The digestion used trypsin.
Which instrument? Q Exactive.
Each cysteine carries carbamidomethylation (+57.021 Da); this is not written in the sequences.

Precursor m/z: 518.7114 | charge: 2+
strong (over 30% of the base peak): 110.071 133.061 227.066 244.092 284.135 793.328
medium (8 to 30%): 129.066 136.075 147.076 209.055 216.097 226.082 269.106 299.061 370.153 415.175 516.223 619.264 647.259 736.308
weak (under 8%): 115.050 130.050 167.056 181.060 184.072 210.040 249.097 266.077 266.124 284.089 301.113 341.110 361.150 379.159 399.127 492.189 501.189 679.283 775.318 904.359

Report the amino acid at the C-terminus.
The residue is glutamine (Q).

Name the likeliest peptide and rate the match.
1. DQGGYTMHQ | almost certain

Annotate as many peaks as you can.
m/z 147.076: y1+ +Q
m/z 284.135: y2+ +H
m/z 415.175: y3+ +M
m/z 516.223: y4+ +T
m/z 679.283: y5+ +Y
m/z 736.308: y6+ +G
m/z 793.328: y7+ +G
m/z 244.092: b2+ +DQ
m/z 301.113: b3+ +G
m/z 129.066: y1-H2O+
m/z 130.050: y1-NH3+
m/z 266.124: y2-H2O+
m/z 775.318: y7-H2O+
m/z 904.359: y8-NH3+
m/z 226.082: b2-H2O+
m/z 227.066: b2-NH3+
m/z 284.089: b3-NH3+
m/z 341.110: b4-NH3+
m/z 216.097: a2+
m/z 115.050: int GG
m/z 269.106: int MH
m/z 370.153: int TMH
m/z 379.159: int GGYT
m/z 110.071: imm H
m/z 136.075: imm Y

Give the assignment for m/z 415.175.
m/z: 415.175 | Ion: y3+ | Description: the last 3 residues (MHQ), charge 1+

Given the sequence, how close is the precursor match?
The computed m/z is 518.7113; the error is therefore +0.2 ppm.

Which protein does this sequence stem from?
Microtubule-associated protein tau (MAPT, P10636), residues 25 to 33.

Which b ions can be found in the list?
b2 and b3.